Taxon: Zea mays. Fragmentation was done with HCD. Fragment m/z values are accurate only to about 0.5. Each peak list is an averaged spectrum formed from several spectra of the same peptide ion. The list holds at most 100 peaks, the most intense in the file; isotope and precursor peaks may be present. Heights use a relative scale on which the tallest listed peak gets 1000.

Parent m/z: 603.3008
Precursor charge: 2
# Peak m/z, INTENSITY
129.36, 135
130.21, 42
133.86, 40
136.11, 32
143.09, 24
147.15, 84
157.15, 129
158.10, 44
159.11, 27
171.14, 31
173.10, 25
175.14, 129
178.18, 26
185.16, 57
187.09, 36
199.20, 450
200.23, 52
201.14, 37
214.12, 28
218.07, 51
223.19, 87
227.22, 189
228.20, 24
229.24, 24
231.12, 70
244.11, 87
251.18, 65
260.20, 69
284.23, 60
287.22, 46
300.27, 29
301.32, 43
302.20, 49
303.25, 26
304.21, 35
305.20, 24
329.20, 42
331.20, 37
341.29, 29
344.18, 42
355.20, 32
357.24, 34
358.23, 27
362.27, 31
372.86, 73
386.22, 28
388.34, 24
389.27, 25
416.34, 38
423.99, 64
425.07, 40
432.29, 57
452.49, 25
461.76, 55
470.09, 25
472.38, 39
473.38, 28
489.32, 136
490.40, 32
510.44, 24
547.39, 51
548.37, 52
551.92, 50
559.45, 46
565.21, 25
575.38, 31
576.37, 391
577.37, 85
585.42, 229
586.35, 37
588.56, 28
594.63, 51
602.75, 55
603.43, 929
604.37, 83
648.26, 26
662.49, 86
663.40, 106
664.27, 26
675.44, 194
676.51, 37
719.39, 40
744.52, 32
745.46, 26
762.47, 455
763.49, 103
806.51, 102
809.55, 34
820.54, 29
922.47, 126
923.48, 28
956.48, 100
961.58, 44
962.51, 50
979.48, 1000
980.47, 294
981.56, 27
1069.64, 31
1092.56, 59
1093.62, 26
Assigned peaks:
- y1-H2O, 157.15
- y1, 175.14
- a2, 199.20
- b2, 227.22
- b3, 284.23
- y2-NH3, 287.22
- y2, 304.21
- a4, 416.34
- y3, 432.29
- y4, 489.32
- y5, 576.37
- y5 iso1, 577.37
- y6, 675.44
- y6 iso1, 676.51
- y7-H2O, 744.52
- y7, 762.47
- y7 iso1, 763.49
- y8, 922.47
- y8 iso1, 923.48
- y9, 979.48
- y9 iso1, 980.47
- y10, 1092.56
- y10 iso1, 1093.62
ID: LLGC(+57.02)SVSGQER (99%)
Modifications: carbamidomethylation on C4; Elemental formula: C48H84N16O18S; Matched intensity: 48%; Cleavages seen: 10 of 10; Stretches of unproven order: none